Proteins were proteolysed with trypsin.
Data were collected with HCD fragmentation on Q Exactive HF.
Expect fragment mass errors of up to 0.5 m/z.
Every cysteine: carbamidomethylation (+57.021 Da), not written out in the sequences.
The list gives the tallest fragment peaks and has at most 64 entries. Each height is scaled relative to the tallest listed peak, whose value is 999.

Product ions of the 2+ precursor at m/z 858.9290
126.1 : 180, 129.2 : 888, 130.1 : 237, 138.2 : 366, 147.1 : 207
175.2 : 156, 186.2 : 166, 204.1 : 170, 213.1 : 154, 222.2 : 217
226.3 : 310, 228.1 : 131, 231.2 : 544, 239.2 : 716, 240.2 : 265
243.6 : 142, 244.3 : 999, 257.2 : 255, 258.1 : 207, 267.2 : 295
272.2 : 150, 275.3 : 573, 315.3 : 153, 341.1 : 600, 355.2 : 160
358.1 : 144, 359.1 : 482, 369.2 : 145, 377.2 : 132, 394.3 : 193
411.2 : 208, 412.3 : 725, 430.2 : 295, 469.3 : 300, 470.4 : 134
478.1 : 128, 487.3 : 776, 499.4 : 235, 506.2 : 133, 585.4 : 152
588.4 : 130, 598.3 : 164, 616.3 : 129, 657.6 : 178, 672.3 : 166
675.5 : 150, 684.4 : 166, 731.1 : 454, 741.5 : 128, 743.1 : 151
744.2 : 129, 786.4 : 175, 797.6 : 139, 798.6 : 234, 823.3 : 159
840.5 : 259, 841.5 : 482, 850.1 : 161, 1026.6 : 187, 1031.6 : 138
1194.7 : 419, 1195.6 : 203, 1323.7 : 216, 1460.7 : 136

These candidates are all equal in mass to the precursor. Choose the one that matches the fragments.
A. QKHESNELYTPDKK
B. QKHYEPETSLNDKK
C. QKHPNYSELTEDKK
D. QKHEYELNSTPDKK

QKHEYELNSTPDKK, choice D. Ion types: b and y; matched: 12 for A, 9 for B, 8 for C and 14 for D.

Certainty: 99%
Ion assignments:
- y1-H2O+, 129.2
- y4+, 487.3
- b2-H2O+, 239.2
- y2+, 275.3
- y12++, 731.1
- y10+, 1194.7
- y4-H2O+, 469.3
- b2+, 257.2
- y11+, 1323.7
- y1+, 147.1
- y10+ M+1, 1195.6
- b3+, 394.3
- precursor-H2O++, 850.1
- y6+, 675.5
- y9+, 1031.6
- y12+, 1460.7
- b4-NH3+, 506.2
- b3-NH3+, 377.2
- y5+, 588.4